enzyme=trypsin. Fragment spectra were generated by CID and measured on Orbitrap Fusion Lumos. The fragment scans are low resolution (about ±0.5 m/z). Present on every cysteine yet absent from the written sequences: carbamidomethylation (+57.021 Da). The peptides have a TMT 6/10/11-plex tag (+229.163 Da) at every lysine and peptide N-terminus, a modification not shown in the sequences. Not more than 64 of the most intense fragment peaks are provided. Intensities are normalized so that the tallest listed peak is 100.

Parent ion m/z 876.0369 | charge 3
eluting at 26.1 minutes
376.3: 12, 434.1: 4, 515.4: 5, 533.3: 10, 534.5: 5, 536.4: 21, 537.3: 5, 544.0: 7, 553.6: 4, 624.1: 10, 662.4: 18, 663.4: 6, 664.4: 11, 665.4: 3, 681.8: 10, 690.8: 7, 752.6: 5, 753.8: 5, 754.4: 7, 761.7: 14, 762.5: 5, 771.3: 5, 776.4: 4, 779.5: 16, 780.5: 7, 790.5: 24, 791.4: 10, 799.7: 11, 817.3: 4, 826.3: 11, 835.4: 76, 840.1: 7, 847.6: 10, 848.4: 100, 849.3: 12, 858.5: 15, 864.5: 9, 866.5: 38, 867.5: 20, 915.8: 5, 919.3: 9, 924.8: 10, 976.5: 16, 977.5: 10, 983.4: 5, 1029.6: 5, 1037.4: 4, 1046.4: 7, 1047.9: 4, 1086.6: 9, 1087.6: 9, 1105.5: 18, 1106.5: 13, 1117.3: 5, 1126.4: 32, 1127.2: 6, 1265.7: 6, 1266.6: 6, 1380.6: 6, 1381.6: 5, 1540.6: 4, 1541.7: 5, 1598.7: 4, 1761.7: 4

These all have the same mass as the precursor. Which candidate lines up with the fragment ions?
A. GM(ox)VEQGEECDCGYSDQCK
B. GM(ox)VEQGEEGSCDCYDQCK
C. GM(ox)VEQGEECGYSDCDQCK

Selected: A, GM(ox)VEQGEECDCGYSDQCK. b and y ions with a match: 25 for A, 16 for B and 17 for C.

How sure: 99%
Peaks accounted for: 376.3 is y1, 536.4 is y2, 664.4 is y3, 779.5 is y4, 866.5 is y5, 1029.6 is y6, 1086.6 is y7, 544.0 is y7++, 624.1 is y8++, 826.3 is y11++, 919.3 is y13++, 533.3 is b3, 662.4 is b4, 847.6 is b6, 976.5 is b7, 1105.5 is b8, 1265.7 is b9, 1380.6 is b10, 690.8 is b10++, 1540.6 is b11, 799.7 is b12++, 924.8 is b14++, 1126.4 is b17++, 848.4 is y5-H2O, 1761.7 is y12-H2O, 1087.6 is b8-H2O, 790.5 is b5 or b12-H2O++, 537.3 is y2 M+1, 663.4 is b4 M+1, 665.4 is y3 M+1, 780.5 is y4 M+1, 849.3 is y5-H2O M+1, 867.5 is y5 M+1, 977.5 is b7 M+1, 1106.5 is b8 M+1, 1381.6 is b10 M+1